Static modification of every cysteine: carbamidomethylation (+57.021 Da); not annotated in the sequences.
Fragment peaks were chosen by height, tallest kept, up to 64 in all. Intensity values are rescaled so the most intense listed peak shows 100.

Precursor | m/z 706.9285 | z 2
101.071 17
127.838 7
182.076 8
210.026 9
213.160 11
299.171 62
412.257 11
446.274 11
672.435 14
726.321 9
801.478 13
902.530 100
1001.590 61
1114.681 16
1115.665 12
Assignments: 101.07 [Q immonium], 213.16 [int(LV)], 299.17 [b3], 412.26 [b4], 446.27 [y4], 672.44 [y6], 801.48 [y7], 902.53 [y8], 1001.59 [y9], 1114.68 [y10]
Ranked matches:
* LGQLVTELIALSR (0.99)
Modified residues: none; Precursor mass error: +1.8 ppm; Matched intensity: 88%; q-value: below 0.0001; From protein: Sensor-like histidine kinase SenX3 (RAM_02360, A0A9R0U5W1); Organism: Amycolatopsis mediterranei; Neutral mass: 1411.842 Da

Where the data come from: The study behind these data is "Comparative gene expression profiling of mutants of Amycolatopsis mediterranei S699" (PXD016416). The sample was sourced from Amycolatopsis mediterranei S699. Recorded for this sample: material: cells. The protease here was trypsin. Measured on Q Exactive.